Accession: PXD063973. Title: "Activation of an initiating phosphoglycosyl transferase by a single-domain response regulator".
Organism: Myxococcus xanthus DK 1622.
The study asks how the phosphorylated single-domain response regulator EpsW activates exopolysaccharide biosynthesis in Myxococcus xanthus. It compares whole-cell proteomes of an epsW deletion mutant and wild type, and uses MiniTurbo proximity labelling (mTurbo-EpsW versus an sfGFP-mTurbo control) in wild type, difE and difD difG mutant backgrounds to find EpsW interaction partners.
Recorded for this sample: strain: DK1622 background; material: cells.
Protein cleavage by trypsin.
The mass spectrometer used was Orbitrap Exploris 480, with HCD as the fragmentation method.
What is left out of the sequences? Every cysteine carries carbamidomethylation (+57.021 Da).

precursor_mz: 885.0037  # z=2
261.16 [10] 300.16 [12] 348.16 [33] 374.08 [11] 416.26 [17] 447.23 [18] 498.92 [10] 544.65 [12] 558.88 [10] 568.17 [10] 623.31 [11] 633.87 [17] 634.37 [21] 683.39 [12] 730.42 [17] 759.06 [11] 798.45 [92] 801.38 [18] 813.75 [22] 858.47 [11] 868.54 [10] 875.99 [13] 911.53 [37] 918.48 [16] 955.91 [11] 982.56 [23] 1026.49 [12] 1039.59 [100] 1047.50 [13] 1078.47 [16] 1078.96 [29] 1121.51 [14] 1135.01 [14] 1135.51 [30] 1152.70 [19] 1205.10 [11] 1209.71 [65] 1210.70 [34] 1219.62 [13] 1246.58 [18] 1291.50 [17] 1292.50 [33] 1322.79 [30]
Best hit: FAEVLGLGALPAVDIQR
Match confidence: 99%
Alternative assignments: none close
Modifications: none
Elemental formula: C81H133N21O23
Theoretical neutral mass: 1767.9883 Da
Matched intensity: 50%
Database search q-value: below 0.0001
Protein: RNA polymerase sigma-70 factor (MXAN_4535, Q1D3S0)
Residues: 158-174
Organism: Myxococcus xanthus
Fragment ions:
ion	m/z
internal-AEV	300.16
b3+	348.16
y3+	416.26
b4+	447.23
y6-H2O+	683.39
b7+	730.42
y7+	798.45
b9+	858.47
prec-H2O++	875.99
y8+	911.53
y9+	982.56
y10+	1039.59
y12+	1209.71
y13+	1322.79